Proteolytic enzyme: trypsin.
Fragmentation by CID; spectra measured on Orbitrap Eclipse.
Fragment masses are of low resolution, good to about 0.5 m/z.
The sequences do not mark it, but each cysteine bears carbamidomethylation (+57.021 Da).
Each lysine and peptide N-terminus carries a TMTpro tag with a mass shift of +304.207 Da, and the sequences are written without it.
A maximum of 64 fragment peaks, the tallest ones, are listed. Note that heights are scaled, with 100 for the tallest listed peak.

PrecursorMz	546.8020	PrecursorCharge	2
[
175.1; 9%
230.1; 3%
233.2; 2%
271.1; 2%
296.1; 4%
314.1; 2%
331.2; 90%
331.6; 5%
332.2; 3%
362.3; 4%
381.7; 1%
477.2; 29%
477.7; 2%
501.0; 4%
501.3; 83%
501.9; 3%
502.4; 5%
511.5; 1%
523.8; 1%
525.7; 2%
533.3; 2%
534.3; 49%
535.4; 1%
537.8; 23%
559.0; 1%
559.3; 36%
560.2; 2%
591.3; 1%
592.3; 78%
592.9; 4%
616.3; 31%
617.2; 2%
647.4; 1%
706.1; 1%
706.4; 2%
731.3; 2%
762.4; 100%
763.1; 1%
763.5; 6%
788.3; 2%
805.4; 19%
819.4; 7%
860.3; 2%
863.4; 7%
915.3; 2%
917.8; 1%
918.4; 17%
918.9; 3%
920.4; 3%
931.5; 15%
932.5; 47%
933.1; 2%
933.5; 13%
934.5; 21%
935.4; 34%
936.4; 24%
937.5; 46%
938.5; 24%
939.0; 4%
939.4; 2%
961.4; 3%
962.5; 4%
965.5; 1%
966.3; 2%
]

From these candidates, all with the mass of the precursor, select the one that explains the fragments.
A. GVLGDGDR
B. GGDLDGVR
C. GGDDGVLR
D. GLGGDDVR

Answer: B
Matched b and y fragment ions: 4 for A, 10 for B, 8 for C and 5 for D.

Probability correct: 0.99
What each peak is: 175.1 is y1 | 331.2 is y3 | 362.3 is b1 | 534.3 is b3 | 535.4 is b3 M+1 | 537.8 is prec-18^2+ | 559.3 is y5 | 560.2 is y5 M+1 | 731.3 is y7 | 762.4 is b5 | 819.4 is b6 | 918.4 is b7